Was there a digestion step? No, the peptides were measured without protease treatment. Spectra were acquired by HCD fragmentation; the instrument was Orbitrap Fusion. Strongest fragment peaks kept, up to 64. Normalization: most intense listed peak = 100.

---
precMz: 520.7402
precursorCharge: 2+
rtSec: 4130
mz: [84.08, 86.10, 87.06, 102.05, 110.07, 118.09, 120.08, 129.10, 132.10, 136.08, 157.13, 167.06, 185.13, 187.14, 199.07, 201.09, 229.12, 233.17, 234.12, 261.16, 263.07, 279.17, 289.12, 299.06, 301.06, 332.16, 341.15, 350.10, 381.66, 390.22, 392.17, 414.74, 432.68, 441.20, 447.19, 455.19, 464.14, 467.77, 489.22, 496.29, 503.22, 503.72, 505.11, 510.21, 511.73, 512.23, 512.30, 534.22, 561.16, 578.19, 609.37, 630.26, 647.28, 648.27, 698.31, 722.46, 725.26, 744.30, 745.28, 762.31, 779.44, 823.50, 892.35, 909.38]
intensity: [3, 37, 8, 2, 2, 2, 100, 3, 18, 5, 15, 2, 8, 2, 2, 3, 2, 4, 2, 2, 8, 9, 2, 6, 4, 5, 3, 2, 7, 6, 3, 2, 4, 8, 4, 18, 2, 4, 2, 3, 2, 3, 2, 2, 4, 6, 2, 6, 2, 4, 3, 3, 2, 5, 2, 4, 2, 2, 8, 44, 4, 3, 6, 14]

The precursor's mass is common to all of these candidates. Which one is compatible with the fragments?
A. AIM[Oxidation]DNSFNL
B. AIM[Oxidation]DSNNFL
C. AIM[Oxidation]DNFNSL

AIM[Oxidation]DSNNFL, candidate B. The counts of b and y ions that match are 6 for A, 9 for B and 5 for C.

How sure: near certain, 99%
Assignments: y1 (132.10); y2 (279.17); b2 (185.13); b3 (332.16); b4 (447.19); b5 (534.22); b6 (648.27); b7 (762.31); b8 (909.38); y2-18 (261.16); b6-18 (630.26); b7-64 (698.31); b7-18 (744.30); b7-17 (745.28); b8-17 (892.35); a2 (157.13); p-18(2+) (511.73); p-17(2+) (512.23); internal-M[Oxidation]D (263.07); internal-M[Oxidation]DS (350.10); internal-M[Oxidation]DSN (464.14); immonium L/I (86.10); immonium N (87.06); immonium F (120.08)